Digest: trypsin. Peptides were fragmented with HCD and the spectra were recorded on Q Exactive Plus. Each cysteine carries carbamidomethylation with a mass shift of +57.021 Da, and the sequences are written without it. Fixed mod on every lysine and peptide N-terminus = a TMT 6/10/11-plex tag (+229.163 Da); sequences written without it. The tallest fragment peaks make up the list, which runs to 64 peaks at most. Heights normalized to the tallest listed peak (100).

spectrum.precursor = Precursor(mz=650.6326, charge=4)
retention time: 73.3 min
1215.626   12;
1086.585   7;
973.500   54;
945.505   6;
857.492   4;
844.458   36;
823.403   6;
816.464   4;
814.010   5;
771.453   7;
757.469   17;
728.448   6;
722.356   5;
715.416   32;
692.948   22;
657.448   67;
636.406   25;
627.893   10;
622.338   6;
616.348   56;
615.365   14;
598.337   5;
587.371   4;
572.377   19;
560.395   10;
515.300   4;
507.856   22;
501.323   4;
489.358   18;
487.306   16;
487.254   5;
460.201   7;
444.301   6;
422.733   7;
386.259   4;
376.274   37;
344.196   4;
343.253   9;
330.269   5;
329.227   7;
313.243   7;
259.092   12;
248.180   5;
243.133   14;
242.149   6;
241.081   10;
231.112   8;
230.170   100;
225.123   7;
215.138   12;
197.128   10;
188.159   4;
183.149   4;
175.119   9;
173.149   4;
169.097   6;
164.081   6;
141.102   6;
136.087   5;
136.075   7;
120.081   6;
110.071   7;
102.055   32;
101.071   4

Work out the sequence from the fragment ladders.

Precursor m/z 650.6326 at 4+ works out to 2598.501 Da neutral mass.

y series, read from the C-terminus, beginning at water plus a proton (19.018):
y1 376.274: +357.256 = K(+229.16)
y2 489.358: +113.084 = L/I
y3 560.395: +71.037 = A
y4 657.448: +97.053 = P
From the end of the y ladder to the whole peptide (MH+): 1942.06 = a gap (residues unknown)

Starting from a proton (1.007), the b series reads from the N-terminus:
b1 343.253: +342.246 = L/I with the terminal +229.16
b2 444.301: +101.048 = T
b3 501.323: +57.022 = G
b4 616.348: +115.025 = D
b5 715.416: +99.068 = V
b6 844.458: +129.042 = E
b7 973.500: +129.042 = E
b8 1086.585: +113.085 = L/I
b9 1215.626: +129.041 = E

From b 1215.626, y 657.448 and the neutral mass: 727.44 = a gap (residues unknown)

Putting the steps together: LTGDVEELE[727.44 Da]PALK. This is not a full sequence. L stands for leucine or isoleucine, which have the same mass.

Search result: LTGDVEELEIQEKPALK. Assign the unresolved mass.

IQEK[TMT6plex] accounts for the 727.44 gap (calc. 727.443).
The peptide's calculated mass is 2598.509 Da.

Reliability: confident, 99%
Fragment assignments: 376.274 = y1 +K | 489.358 = y2 +L | 560.395 = y3 +A | 657.448 = y4 +P | 329.227 = y4^2+ | 507.856 = y5^2+ +K | 572.377 = y6^2+ +E | 636.406 = y7^2+ +Q | 692.948 = y8^2+ +I | 757.469 = y9^2+ +E | 814.010 = y10^2+ +L | 343.253 = b1 +L | 444.301 = b2 +T | 501.323 = b3 +G | 616.348 = b4 +D | 715.416 = b5 +V | 844.458 = b6 +E | 973.500 = b7 +E | 1086.585 = b8 +L | 1215.626 = b9 +E | 627.893 = y7-NH3^2+ | 598.337 = b4-H2O | 816.464 = a6 | 945.505 = a7 | 141.102 = PA-CO internal | 169.097 = PA internal | 215.138 = EL-CO internal | 225.123 = EL-H2O internal | 241.081 = EE-H2O internal | 242.149 = IQ internal | 243.133 = EL internal | 259.092 = EE internal | 487.306 = EK internal | 615.365 = QEK internal | 728.448 = IQEK internal | 101.071 = immonium Q | 102.055 = immonium E | 230.170 = whole tag